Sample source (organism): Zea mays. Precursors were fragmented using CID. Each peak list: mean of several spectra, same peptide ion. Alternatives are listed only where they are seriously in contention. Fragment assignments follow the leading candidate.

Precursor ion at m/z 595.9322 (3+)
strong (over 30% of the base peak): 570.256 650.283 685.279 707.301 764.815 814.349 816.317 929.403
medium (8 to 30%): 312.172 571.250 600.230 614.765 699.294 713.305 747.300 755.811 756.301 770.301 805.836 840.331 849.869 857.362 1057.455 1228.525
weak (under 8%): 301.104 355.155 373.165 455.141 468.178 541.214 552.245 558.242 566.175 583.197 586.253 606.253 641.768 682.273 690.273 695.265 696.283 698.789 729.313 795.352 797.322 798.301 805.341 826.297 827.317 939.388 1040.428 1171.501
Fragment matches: 312.17 y2, 570.26 y4, 685.28 y5, 816.32 y6, 929.40 y7, 1057.46 y8, 1171.50 y9, 586.25 y9^2, 1228.53 y10, 614.77 y10^2, 650.28 y11^2, 707.30 y12^2, 764.82 y13^2, 814.35 y14^2, 849.87 y15^2, 373.17 b4, 558.24 b6, 729.31 b8, 857.36 b9, 552.25 y4-18, 798.30 y6-18, 1040.43 y8-17, 606.25 y10-17^2, 641.77 y11-17^2, 698.79 y12-17^2, 755.81 y13-18^2, 756.30 y13-17^2, 805.34 y14-18^2, 805.84 y14-17^2, 355.16 b4-18, 541.21 b6-17, 840.33 b9-17, 797.32 b15-18^2, 571.25 y4 M+1
Proposed peptide: SAVDNAGNQIMDEEHR (99%)
Mods: none; Elemental formula: C70H112N24O29S; Calculated monoisotopic mass: 1784.7748 Da; Bond coverage: 13 of 15; Order not shown by the fragments: H15-R16